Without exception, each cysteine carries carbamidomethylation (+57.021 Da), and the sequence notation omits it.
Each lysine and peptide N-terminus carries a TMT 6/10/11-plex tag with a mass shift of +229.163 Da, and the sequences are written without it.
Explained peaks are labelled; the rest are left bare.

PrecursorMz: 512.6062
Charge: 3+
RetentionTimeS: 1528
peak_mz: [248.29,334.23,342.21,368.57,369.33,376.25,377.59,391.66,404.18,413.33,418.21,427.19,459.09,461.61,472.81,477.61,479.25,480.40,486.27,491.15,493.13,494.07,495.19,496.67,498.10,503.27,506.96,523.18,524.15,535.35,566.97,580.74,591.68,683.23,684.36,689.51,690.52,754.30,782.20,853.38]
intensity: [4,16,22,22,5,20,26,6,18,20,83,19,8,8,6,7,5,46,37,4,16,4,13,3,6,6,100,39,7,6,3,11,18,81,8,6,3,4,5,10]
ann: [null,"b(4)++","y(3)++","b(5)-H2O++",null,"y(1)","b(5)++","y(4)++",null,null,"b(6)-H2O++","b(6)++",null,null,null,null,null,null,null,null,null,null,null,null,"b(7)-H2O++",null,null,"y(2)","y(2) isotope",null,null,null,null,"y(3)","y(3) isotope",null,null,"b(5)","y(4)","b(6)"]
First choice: EHGNSVCFK
Reliability: very strong
Mods: only the fixed ones; Elemental formula: C61[13C]8H108N16[15N]2O19S; Precursor error: -0.0 ppm; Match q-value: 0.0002; Source protein: Potassium/sodium hyperpolarization-activated cyclic nucleotide-gated channel 1 (Hcn1, O88704); Taxon: Mus musculus; Measured neutral mass: 1534.797 Da

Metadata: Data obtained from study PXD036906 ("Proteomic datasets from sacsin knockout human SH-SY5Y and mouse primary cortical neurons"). Species: Mus musculus. The study asks how loss of sacsin, the protein mutated in the inherited cerebellar ataxia ARSACS, causes cellular deficits. Sacsin knockout and wild type human SH-SY5Y cells and mouse primary cortical neurons were profiled by proteome, phosphoproteome, kinome and surfaceome analyses. The single run here is a TMT-multiplexed primary neuron proteome search result that combines both genotypes. The digestion used trypsin. Fragmentation method: CID. Expect fragment mass errors of up to 0.5 m/z.